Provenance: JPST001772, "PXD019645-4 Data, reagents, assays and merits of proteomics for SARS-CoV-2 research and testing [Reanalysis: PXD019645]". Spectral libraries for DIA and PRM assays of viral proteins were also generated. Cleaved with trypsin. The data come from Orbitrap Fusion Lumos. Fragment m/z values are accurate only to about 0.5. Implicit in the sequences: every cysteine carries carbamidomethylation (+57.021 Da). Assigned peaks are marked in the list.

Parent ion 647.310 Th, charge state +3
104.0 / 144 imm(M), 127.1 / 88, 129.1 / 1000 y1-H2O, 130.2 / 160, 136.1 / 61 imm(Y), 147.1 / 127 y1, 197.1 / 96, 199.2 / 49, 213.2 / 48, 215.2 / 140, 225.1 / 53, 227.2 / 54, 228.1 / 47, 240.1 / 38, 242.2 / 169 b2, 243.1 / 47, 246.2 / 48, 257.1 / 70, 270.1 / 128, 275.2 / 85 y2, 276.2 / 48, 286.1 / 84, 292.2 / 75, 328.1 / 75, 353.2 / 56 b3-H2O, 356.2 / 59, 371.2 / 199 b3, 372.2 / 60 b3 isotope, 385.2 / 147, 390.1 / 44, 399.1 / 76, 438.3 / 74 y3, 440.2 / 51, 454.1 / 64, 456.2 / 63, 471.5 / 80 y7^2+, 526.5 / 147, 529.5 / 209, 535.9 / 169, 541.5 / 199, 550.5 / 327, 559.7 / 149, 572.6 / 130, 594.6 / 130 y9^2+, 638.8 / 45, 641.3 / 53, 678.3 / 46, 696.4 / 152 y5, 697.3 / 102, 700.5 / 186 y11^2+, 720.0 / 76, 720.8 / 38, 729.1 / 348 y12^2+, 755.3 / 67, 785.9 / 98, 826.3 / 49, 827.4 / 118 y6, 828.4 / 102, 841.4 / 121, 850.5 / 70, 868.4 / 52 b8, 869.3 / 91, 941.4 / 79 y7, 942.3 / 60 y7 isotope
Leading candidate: LKEIGPDDMNMEEYKK - very high
Modified residues: none
Elemental formula: C83H134N20O29S2
Neutral mass: 1938.908 Da